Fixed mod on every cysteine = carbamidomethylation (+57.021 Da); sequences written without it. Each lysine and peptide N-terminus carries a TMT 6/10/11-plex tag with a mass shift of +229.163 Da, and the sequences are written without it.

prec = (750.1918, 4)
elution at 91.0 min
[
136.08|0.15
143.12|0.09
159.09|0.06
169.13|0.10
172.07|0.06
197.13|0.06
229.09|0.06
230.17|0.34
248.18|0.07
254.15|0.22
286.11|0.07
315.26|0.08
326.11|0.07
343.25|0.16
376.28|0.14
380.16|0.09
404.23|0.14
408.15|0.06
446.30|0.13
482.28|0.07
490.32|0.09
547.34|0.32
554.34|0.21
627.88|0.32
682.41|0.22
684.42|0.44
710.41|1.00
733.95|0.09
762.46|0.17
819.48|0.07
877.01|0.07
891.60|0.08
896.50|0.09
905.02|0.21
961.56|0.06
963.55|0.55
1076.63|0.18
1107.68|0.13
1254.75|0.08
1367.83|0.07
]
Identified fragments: 376.28 = y1 +K, 891.60 = y4 +SAK, 446.30 = y4^2, 1107.68 = y6 +SE, 554.34 = y6^2, 1254.75 = y7 +F, 627.88 = y7^2, 1367.83 = y8 +L, 684.42 = y8^2, 733.95 = y9^2 +V, 762.46 = y10^2 +G, 819.48 = y11^2 +N, 905.02 = y13^2 +GN, 961.56 = y14^2 +I, 343.25 = b1 +I, 490.32 = b2 +F, 547.34 = b3 +G, 710.41 = b4 +Y, 963.55 = b7 +PVG, 1076.63 = b8 +I, 896.50 = y13-NH3^2, 315.26 = a1, 682.41 = a4, 169.13 = internal PV-CO, 172.07 = internal GN, 197.13 = internal PV, 229.09 = internal NN, 254.15 = internal PVG, 286.11 = internal GNN, 136.08 = imm Y, 230.17 = intact tag
Call: IFGYPVGIIGNNGVLFSESAKK - 0.90
Formula: C132[13C]12H228N29[15N]3O36
Monoisotopic mass: 2996.7308 Da
Bond coverage: 15 of 21
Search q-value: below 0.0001
Protein match: Methylcrotonoyl-CoA carboxylase beta chain, mitochondrial (Mccc2, Q3ULD5)

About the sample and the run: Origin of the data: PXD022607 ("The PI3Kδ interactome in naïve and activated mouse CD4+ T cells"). In terms of species, the sample is from Mus musculus. The sample was digested using trypsin. MS/MS on Q Exactive Plus, fragmentation by HCD.